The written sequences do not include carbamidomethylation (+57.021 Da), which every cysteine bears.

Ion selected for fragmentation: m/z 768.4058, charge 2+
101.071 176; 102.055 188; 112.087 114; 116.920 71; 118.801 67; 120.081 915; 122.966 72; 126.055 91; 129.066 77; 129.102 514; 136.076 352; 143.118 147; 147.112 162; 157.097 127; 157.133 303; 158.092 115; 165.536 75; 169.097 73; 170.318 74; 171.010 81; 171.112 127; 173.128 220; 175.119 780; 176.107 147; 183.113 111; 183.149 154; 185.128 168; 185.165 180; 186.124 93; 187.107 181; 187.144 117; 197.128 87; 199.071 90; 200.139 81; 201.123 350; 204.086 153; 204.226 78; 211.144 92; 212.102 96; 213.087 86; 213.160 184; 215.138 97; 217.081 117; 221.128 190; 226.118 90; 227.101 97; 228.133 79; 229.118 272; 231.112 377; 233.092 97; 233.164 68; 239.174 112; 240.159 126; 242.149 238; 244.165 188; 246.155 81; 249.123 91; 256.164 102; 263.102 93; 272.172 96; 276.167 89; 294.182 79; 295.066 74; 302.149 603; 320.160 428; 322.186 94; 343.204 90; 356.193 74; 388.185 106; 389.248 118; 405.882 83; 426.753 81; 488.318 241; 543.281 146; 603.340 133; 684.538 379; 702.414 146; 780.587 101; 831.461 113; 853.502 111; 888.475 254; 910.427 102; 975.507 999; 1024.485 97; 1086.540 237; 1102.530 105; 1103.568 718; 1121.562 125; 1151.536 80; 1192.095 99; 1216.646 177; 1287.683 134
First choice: FTALQSGEVDILSR
Confidence: moderate, 80%
Lower-ranked matches: FTALQSGEVDLLSR, very low, 15%
The I/L forms fit the peaks equally well.
Observed mass: 1534.797 Da
Ion assignments for the leading candidate: 175.119 [y1 +R], 488.318 [y4 +ILS], 603.340 [y5 +D], 702.414 [y6 +V], 831.461 [y7 +E], 888.475 [y8 +G], 975.507 [y9 +S], 1103.568 [y10 +Q], 1216.646 [y11 +L], 1287.683 [y12 +A], 249.123 [b2 +FT], 320.160 [b3 +A], 158.092 [y1-NH3], 1086.540 [y10-NH3], 543.281 [y10-H2O 2+], 231.112 [b2-H2O], 302.149 [b3-H2O], 221.128 [a2], 157.133 [int. AL-CO], 173.128 [int. LS-CO], 183.113 [int. LS-H2O], 185.128 [int. AL], 201.123 [int. LS], 229.118 [int. EV], 242.149 [int. LQ], 101.071 [immonium Q], 102.055 [immonium E], 112.087 [immonium R-NH3], 120.081 [immonium F]

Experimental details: Proteins were proteolysed with trypsin. Mass spectrometer used: Q Exactive HF.